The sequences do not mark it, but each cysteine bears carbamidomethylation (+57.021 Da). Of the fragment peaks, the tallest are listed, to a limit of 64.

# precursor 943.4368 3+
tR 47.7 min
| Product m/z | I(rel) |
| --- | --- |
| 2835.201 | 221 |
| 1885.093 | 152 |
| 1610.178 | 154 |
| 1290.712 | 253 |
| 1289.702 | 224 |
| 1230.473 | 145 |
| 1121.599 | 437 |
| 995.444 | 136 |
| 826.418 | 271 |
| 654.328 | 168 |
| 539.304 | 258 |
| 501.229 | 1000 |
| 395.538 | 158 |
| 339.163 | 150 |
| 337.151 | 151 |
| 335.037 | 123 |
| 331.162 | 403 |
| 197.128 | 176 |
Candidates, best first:
1. VGDGDTGPN[+0.9840]TGGMGAYSPAPVVTADVHQR with an M+1 precursor [0.55]
Fragment assignments: 539.304 y4, 654.328 y5, 826.418 y7, 1121.599 y10, 1289.702 y12, 1290.712 y12 M+1

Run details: Cleaved with trypsin. Instrument: Q Exactive (fragmentation by HCD).